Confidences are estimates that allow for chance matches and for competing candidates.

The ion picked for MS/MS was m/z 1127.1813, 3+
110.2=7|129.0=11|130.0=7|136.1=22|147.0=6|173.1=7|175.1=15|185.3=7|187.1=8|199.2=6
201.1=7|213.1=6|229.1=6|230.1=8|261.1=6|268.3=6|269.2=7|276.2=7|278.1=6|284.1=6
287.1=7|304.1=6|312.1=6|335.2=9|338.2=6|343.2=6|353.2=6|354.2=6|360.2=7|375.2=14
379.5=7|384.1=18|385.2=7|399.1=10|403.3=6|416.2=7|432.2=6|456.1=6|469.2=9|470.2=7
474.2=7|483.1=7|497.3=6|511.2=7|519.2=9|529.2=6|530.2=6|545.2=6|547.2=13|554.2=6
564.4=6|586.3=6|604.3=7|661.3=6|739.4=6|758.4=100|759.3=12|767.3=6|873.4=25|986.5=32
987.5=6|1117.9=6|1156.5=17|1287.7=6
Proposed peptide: GGDGNYGYNAATEEYGNMIDMGILDPTK(cam)VTR, tentative, 40%
Observed mass: 3378.522 Da
Ion assignments:
110.2=7 [unknown]|129.0=11 [unknown]|130.0=7 [unknown]|136.1=22 [immonium Y]|147.0=6 [unknown]|173.1=7 [unknown]|175.1=15 [y1+]|185.3=7 [unknown]|187.1=8 [unknown]|199.2=6 [unknown]
201.1=7 [unknown]|213.1=6 [unknown]|229.1=6 [unknown]|230.1=8 [b3+]|261.1=6 [unknown]|268.3=6 [unknown]|269.2=7 [unknown]|276.2=7 [y2+]|278.1=6 [unknown]|284.1=6 [unknown]
287.1=7 [b4+]|304.1=6 [unknown]|312.1=6 [unknown]|335.2=9 [unknown]|338.2=6 [unknown]|343.2=6 [unknown]|353.2=6 [unknown]|354.2=6 [unknown]|360.2=7 [unknown]|375.2=14 [y3+]
379.5=7 [unknown]|384.1=18 [b5-NH3+]|385.2=7 [b5-NH3+ 13C]|399.1=10 [unknown]|403.3=6 [unknown]|416.2=7 [unknown]|432.2=6 [unknown]|456.1=6 [unknown]|469.2=9 [unknown]|470.2=7 [unknown]
474.2=7 [unknown]|483.1=7 [unknown]|497.3=6 [unknown]|511.2=7 [unknown]|519.2=9 [unknown]|529.2=6 [unknown]|530.2=6 [unknown]|545.2=6 [unknown]|547.2=13 [b6-NH3+]|554.2=6 [unknown]
564.4=6 [unknown]|586.3=6 [unknown]|604.3=7 [unknown]|661.3=6 [y5+]|739.4=6 [unknown]|758.4=100 [y6+]|759.3=12 [y6+ 13C]|767.3=6 [b8-NH3+]|873.4=25 [y7+]|986.5=32 [y8+]
987.5=6 [y8+ 13C]|1117.9=6 [unknown]|1156.5=17 [y10+]|1287.7=6 [y11+]

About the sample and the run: The sample was taken from Salmonella phage SPN3US. The study asks whether mass spectrometry can characterise the proteome of the giant Salmonella phage SPN3US during liquid infection of Salmonella Typhimurium. Cultures were infected with phage or mock-infected with buffer and sampled at several time points after infection. Whole-cell proteins were separated by SDS-PAGE and each lane was cut into slices for LC-MS/MS. Sample conditions: material: cells; medium: M9CA medium with glucose. The proteins were cleaved with trypsin. The measurements were made on Orbitrap Fusion Lumos. Expect fragment mass errors of up to 0.5 m/z.